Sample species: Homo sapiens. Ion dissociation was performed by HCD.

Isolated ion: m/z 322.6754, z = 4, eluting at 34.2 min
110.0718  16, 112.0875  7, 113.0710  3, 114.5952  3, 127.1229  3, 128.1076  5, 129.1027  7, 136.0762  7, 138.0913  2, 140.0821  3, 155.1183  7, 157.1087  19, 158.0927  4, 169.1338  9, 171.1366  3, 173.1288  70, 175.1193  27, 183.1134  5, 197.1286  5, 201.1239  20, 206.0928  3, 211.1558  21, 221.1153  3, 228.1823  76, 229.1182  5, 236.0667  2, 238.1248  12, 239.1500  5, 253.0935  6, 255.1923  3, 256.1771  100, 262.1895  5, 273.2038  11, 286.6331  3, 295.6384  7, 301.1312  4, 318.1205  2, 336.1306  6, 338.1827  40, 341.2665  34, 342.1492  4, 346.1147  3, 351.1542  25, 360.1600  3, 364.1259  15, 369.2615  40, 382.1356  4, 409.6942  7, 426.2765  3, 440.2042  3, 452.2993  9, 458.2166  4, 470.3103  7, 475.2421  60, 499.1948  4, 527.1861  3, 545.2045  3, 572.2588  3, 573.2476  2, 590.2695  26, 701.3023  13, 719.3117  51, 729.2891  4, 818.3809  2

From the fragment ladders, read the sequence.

With a charge of 4+, the precursor at m/z 322.6754 amounts to 1286.672 Da as a neutral molecule.

In the y series, reading runs from the C-terminus and begins at water plus a proton (19.018):
y1 175.1193: +156.1015 = R
y2 338.1827: +163.0634 = Y
y3 475.2421: +137.0594 = H
y4 590.2695: +115.0274 = D
y5 719.3117: +129.0422 = E
y6 818.3809: +99.0692 = V
Remainder from the last y ion to MH+: 469.30 = residues not identified by this step

b ions read from the N-terminal end; the starting point is a proton (1.007):
b2 256.1771: +255.1698 = a gap (could be R + V, in either order)
b3 369.2615: +113.0844 = L/I
b4 470.3103: +101.0488 = T

Result: [255.1698]LTVEDHYR, incomplete where a mass is shown. L = Leu or Ile.

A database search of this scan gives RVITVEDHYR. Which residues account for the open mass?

255.1698 = RV (calculated 255.170)
Its calculated mass is 1286.673 Da, and the precursor gives 1286.672.

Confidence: almost certain, 99%
Identified fragments: {"b2+": 256.1771, "a2+": 228.1823, "TV-CO internal": 173.1288, "y3+": 475.2421, "y5+": 719.3117, "b3+": 369.2615, "y2+": 338.1827, "a3+": 341.2665, "y1+": 175.1193, "y4+": 590.2695, "y5-H2O++": 351.1542, "TV internal": 201.1239, "y1-H2O+": 157.1087, "H immonium": 110.0718, "EDH-H2O internal": 364.1259, "y5-H2O+": 701.3023, "y3++": 238.1248, "b4-H2O+": 452.2993, "b4+": 470.3103, "Y immonium": 136.0762, "y6++": 409.6942, "R-NH3 immonium": 112.0875, "y4++": 295.6384, "DH internal": 253.0935, "VE internal": 229.1182, "TV-H2O internal": 183.1134, "b2-NH3+": 239.1500, "y3-NH3+": 458.2166, "HY internal": 301.1312, "y1-NH3+": 158.0927, "EDH internal": 382.1356, "y5++": 360.1600, "y4-H2O+": 572.2588, "y4-H2O++": 286.6331, "y6+": 818.3809, "y4-NH3+": 573.2476}